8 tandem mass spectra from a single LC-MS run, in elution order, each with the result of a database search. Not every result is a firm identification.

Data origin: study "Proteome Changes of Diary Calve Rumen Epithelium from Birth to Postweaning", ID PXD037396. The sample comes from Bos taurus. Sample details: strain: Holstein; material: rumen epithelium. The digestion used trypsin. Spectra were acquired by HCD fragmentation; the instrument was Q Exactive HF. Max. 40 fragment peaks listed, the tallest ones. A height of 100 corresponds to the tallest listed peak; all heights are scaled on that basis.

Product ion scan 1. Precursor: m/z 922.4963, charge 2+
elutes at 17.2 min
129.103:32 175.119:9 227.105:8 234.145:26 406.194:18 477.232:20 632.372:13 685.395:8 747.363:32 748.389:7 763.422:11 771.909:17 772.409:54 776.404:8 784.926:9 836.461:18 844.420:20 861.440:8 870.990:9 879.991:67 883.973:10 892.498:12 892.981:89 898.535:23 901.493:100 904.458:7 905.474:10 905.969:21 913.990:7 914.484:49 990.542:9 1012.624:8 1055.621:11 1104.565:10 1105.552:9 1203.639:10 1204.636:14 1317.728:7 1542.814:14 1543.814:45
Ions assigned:
- 175.12: y1
- 632.37: y6
- 990.54: y9
- 1105.55: y10
- 1204.64: y11
- 1317.73: y12
- 1543.81: y14
- 772.41: y14++
- 836.46: y15++
- 913.99: precursor-NH3++
Candidate peptides:
- TAKPEIVDN[Deamidated]KDGTVTVR, 60%
- TAKPEIVDNKDGTVTVR with an M+1 precursor, 25%
Deamidation and a 13C precursor both add about 1 Da.

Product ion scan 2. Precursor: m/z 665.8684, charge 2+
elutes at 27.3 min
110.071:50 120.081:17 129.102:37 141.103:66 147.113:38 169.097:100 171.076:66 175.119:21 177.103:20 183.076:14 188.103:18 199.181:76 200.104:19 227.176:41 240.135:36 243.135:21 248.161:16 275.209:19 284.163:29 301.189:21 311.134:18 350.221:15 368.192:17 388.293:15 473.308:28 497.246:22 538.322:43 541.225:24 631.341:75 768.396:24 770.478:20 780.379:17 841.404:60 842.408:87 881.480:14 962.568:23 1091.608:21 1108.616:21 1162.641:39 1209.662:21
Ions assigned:
- 147.11: y1
- 275.21: y2
- 388.29: y3
- 962.57: y8
- 1091.61: y9
- 1162.64: y10
- 169.10: b2
- 240.14: b3
- 129.10: y1-H2O
- 141.10: a2
- 120.08: imm(F)
Candidate peptides:
- [Delta:H(2)C(2)]-AAAENDFVVLKK, 75%

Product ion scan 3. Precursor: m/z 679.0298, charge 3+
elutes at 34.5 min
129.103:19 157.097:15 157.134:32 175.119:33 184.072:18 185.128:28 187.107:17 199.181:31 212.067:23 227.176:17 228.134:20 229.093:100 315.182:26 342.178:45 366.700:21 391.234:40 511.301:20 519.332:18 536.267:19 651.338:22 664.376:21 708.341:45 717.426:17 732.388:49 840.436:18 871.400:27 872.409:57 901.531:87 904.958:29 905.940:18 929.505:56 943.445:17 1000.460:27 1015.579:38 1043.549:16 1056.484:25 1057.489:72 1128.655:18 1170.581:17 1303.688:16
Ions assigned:
- 175.12: y1
- 536.27: y4
- 732.39: y6
- 366.70: y6++
- 840.44: y16++
- 904.96: y17++
- 227.18: b2
- 1303.69: b13
- 199.18: a2
Candidate peptides:
- LLEAQIATGGVIDPVHSHR plus a sodium ion in place of a proton (+21.982 Da), site not determined, 40%

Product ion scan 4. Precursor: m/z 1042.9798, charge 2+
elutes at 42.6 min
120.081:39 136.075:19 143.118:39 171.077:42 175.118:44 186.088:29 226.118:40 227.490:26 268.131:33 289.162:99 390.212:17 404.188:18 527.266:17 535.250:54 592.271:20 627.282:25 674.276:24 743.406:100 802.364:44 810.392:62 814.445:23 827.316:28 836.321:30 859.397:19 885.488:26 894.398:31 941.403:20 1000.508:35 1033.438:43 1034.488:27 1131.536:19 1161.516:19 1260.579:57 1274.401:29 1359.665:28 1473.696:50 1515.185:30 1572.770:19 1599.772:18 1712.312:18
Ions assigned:
- 175.12: y1
- 743.41: y7
- 814.45: y8
- 885.49: y9
- 1000.51: y10
- 186.09: b2
- 268.13: b3-NH3
- 226.12: int. APG
Candidate peptides:
- GQVGGDVN[Ammonia-loss]VEM[Oxidation]DAAPGVDLSR, 25%
- GQ[Ammonia-loss]VGGDVNVEM[Oxidation]DAAPGVDLSR, 5%
These differ only in where the modification sits.

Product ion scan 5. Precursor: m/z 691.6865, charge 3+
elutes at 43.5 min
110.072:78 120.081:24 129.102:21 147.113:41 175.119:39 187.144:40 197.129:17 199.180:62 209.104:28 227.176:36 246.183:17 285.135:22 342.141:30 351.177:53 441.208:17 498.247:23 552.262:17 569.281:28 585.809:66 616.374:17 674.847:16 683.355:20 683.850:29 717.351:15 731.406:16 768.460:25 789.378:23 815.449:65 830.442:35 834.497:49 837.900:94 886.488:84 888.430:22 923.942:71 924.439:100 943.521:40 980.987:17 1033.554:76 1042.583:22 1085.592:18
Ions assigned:
- 175.12: y1
- 616.37: y5
- 731.41: y6
- 1085.59: y10
- 789.38: y14++
- 837.90: y15++
- 888.43: y16++
- 923.94: y17++
- 227.18: b2
- 199.18: a2
- 924.44: y17++ isotope
Candidate peptides:
- ILATPPEEDAPSVDITNIR and a sodium ion in place of a proton (+21.982 Da), position not fixed by the fragments, 40%

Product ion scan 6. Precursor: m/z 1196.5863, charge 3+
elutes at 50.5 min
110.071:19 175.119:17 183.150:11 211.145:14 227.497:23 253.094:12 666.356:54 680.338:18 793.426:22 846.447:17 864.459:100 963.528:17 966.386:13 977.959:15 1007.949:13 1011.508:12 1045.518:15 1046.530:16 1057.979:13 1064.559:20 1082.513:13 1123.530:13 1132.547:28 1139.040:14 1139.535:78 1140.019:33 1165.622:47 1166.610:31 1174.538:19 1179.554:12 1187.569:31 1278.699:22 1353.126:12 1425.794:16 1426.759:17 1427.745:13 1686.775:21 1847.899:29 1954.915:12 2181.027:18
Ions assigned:
- 666.36: y6
- 864.46: y8
- 963.53: y9
- 1064.56: y10
- 1165.62: y11
- 1278.70: y12
- 1425.79: y13
- 253.09: b2
- 680.34: b6
- 793.43: b7
- 1011.51: b9
- 1082.51: b10
- 846.45: y8-H2O
- 1179.55: b11-NH3
- 1353.13: b26-NH3++
- 110.07: imm(H)
Candidate peptides:
- HDKEGLLSMANAGSNTN[Deamidated]GSQFFITTVPTPHLDGK with an M+2 precursor, 50%
- HDKEGLLSMANAGSNTNGSQFFITTVPTPHLDGK with an M+3 precursor, 15%
- HDKEGLLSMANAGSN[Deamidated]TNGSQFFITTVPTPHLDGK with an M+2 precursor, 10%
- HDKEGLLSMAN[Deamidated]AGSNTNGSQFFITTVPTPHLDGK with an M+2 precursor, 10%
Deamidation and a 13C precursor both add about 1 Da.

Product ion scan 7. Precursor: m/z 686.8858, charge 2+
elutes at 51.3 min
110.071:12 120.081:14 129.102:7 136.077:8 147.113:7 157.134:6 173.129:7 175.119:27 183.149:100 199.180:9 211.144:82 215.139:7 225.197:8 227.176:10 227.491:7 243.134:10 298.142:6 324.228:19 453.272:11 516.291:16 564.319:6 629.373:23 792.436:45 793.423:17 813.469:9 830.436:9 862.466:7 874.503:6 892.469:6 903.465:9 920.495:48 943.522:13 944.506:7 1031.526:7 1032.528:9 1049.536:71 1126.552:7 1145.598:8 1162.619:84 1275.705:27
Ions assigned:
- 175.12: y1
- 516.29: y4
- 629.37: y5
- 792.44: y6
- 920.50: y7
- 1049.54: y8
- 1162.62: y9
- 1275.71: y10
- 211.14: b2
- 324.23: b3
- 453.27: b4
- 903.47: y7-NH3
- 1031.53: y8-H2O
- 1145.60: y9-NH3
- 183.15: a2
- 199.18: int. LL-CO
- 215.14: int. LE-CO
- 227.18: int. LL
- 243.13: int. LE
- 136.08: imm(Y)
Candidate peptides:
- PLLEQYINNLR, 99%
Cleavages seen: 8 of 10 | Specificity: one end was not made by the enzyme | Residues whose order the peaks leave open: N8-L10

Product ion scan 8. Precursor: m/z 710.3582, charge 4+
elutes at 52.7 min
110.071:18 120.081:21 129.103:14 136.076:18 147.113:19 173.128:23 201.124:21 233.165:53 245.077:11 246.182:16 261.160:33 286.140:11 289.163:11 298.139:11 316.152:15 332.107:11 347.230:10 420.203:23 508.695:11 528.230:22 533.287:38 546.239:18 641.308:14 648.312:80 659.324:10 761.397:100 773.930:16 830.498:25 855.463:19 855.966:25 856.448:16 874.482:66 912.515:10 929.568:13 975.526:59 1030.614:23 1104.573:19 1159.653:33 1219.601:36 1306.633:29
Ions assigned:
- 147.11: y1
- 246.18: y2
- 773.93: y13++
- 855.46: y14++
- 1104.57: y18++
- 508.70: b8++
- 129.10: y1-H2O
- 110.07: imm(H)
- 120.08: imm(F)
- 136.08: imm(Y)
- 855.97: y14++ isotope
Candidate peptides:
- C[Pyro-carbamidomethyl]KDDEFTHLYTLIVRPNNTYEVK, 35%